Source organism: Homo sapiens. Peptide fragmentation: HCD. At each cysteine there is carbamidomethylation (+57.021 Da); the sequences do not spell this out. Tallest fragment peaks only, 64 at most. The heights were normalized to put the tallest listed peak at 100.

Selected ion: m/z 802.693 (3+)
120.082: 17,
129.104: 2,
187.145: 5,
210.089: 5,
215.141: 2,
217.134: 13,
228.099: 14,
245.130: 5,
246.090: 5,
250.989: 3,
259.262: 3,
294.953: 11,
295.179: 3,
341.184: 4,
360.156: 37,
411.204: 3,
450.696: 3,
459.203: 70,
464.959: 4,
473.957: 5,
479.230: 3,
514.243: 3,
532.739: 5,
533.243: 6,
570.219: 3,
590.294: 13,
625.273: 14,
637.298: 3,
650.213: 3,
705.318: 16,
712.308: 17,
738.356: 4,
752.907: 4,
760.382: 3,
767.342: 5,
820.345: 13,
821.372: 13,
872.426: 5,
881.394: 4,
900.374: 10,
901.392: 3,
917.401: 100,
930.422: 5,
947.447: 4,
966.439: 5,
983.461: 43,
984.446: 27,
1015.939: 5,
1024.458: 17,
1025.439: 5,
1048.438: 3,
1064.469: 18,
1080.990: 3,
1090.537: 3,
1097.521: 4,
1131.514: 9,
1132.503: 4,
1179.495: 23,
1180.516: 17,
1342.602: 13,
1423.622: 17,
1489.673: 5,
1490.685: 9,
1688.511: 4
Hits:
1. GSTISNSHAQPFDFPDDNQNSK	90%
Bond coverage: 10 of 21
Source protein: Gap junction alpha-1 protein (GJA1, P17302)
Location: 324-345
Neutral mass: 2405.057 Da
Assignments: 590.294 (y5) | 705.318 (y6 +D) | 820.345 (y7 +D) | 917.401 (y8 +P) | 459.203 (y8++) | 1064.469 (y9 +F) | 532.739 (y9++) | 1179.495 (y10 +D) | 1423.622 (y12 +PF) | 712.308 (y12++) | 1024.458 (y18++) | 1080.990 (y19++ +I) | 1131.514 (y20++ +T) | 983.461 (b10) | 1342.602 (b13 +PFD) | 1489.673 (b14 +F) | 129.104 (y1-H2O) | 900.374 (y8-NH3) | 450.696 (y8-NH3++) | 1015.939 (y18-NH3++) | 228.099 (b3-H2O) | 341.184 (b4-H2O) | 767.342 (b8-NH3) | 966.439 (b10-NH3) | 187.145 (TI-CO internal) | 215.141 (TI internal) | 217.134 (PF-CO internal) | 245.130 (PF internal) | 360.156 (PFD internal) | 570.219 (PDDNQ internal) | 120.082 (imm F) | 533.243 (y9++ iso1)